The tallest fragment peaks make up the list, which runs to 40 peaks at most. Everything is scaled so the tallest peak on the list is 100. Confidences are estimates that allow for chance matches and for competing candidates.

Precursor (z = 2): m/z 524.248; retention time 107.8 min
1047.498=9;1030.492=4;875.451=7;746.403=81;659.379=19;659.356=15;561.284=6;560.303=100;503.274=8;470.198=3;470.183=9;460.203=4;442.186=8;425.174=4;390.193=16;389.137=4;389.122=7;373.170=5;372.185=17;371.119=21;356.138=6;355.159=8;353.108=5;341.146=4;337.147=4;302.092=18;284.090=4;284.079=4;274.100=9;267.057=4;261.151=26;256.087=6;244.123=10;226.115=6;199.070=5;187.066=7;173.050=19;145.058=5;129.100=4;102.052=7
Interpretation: DGESVGIENK [0.50]; alternatively DGESVGLENK [0.50]
Leucine and isoleucine cannot be told apart here.
Peak assignments for the first candidate:
261.151,y2
390.193,y3
503.274,y4
560.303,y5
659.379,y6
746.403,y7
875.451,y8
389.137,b4
372.185,y3-H2O
373.170,y3-NH3
284.090,b3-H2O
371.119,b4-H2O
470.183,b5-H2O
145.058,a2
274.100,a3
1047.498,precursor

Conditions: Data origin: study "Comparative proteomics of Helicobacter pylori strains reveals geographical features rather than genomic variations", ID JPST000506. Experimental condition: organism: Helicobacter pylori. Proteins were digested with trypsin.